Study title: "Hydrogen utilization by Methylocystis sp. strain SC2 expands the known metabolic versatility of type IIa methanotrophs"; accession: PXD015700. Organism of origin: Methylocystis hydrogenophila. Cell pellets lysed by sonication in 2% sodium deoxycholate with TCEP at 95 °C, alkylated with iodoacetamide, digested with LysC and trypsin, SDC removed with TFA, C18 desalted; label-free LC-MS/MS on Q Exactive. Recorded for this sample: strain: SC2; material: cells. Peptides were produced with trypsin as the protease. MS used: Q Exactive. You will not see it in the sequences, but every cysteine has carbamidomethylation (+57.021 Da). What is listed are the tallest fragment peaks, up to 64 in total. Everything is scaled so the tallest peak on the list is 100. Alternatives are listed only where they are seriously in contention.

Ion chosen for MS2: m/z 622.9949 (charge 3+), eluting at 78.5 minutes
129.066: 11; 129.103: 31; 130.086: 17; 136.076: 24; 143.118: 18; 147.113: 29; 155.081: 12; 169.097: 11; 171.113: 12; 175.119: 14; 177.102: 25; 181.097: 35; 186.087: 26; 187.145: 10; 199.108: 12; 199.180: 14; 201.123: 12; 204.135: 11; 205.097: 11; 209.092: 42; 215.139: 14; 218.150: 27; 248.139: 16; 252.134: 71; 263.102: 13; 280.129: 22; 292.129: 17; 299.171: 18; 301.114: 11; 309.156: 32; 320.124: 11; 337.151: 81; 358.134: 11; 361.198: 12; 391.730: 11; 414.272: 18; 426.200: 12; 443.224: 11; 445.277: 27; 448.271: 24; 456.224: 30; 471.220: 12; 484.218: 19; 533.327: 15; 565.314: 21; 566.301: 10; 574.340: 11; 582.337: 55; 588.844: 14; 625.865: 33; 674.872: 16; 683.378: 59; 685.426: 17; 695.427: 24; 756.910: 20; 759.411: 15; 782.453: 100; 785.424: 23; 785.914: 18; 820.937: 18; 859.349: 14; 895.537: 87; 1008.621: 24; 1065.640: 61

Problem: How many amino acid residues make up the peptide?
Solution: 18 residues in total.

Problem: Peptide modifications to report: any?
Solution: Modifications to report: none.

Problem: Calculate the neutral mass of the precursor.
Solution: Take the m/z, subtract 1.00728, multiply what remains by 3, and you get 1865.963 Da.

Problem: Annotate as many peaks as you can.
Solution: 147.11 y1 +K, 218.15 y2 +A, 445.28 y4 +NL, 582.34 y5 +H, 782.45 y7 +SI, 391.73 y7++, 895.54 y8 +L, 448.27 y8++, 1008.62 y9 +L, 1065.64 y10 +G, 533.33 y10++, 625.87 y12++ +GQ, 683.38 y13++ +D, 756.91 y14++ +F, 785.42 y15++ +G, 820.94 y16++ +A, 129.10 y1-H2O, 130.09 y1-NH3, 201.12 y2-NH3, 565.31 y5-NH3, 588.84 y11-NH3++, 674.87 y13-NH3++, 209.09 b2-H2O, 280.13 b3-H2O, 337.15 b4-H2O, 484.22 b5-H2O, 199.11 a2, 129.07 int. AG, 143.12 int. GL-CO, 169.10 int. PA, 171.11 int. GL, 177.10 int. GF-CO, 186.09 int. GQ, 205.10 int. GF, 263.10 int. FD, 299.17 int. QGL, 301.11 int. DGQ, 320.12 int. GFD, 358.13 int. DGQG

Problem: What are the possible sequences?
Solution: EPAGFDGQGLLSIHNLAK
Posterior probability: 99%
Other possibilities: -